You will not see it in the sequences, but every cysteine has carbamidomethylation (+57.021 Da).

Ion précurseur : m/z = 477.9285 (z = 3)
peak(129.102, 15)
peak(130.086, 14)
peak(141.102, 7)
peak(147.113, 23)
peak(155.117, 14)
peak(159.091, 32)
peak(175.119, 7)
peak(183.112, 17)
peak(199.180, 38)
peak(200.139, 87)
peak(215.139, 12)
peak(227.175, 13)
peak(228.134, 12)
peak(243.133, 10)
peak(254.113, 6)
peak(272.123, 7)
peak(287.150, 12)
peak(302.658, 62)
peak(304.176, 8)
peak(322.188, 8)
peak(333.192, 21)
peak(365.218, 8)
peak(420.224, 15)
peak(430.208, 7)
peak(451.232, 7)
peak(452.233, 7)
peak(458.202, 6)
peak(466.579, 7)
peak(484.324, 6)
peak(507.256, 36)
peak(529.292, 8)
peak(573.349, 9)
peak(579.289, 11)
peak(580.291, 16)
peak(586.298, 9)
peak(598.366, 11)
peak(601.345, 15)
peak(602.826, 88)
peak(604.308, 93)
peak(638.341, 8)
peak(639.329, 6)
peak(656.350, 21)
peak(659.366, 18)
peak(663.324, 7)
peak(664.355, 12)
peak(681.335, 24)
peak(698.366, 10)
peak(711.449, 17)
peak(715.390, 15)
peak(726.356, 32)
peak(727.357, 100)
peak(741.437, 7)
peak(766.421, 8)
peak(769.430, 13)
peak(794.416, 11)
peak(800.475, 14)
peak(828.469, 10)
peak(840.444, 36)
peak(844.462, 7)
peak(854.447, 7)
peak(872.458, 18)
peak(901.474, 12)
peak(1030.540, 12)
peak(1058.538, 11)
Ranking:
- NLFRPSLPSSWK | 99%
Modifications: none
Chemical formula: C67H102N18O17
Theoretical neutral mass: 1430.7670 Da
Precursor mass error: -2.3 ppm
Matched intensity: 51%
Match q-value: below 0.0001
From protein: GDH/6PGL endoplasmic bifunctional protein (H6PD, O95479)
Protein positions: 417-428
Species: Homo sapiens
Ion assignments: 604.308: y(5), 602.826: y(10)^2+, 200.139: a(2), 302.658: y(5)^2+, 507.256: y(4), 159.091: W immonium, 147.113: y(1), 333.192: y(2), 659.366: y(11)^2+, 715.390: b(6), 129.102: y(1)-H2O, 420.224: y(3), 800.475: a(7), 130.086: y(1)-NH3, 901.474: y(8), 228.134: b(2), 698.366: b(6)-NH3, 828.469: b(7), 586.298: y(5)-H2O, 304.176: int. FR, 529.292: y(9)^2+, 272.123: int. PSS, 254.113: int. PSS-H2O, 458.202: int. PSSW

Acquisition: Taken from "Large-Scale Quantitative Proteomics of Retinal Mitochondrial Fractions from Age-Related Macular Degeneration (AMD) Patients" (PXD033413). Sampled organism(s): Homo sapiens. The sample: material: retinal pigment epithelium, organelle-enriched fraction; clinical group: early AMD (Minnesota Grading System stage 2). The peptides come from proteins digested with trypsin. The data come from Orbitrap Fusion Lumos.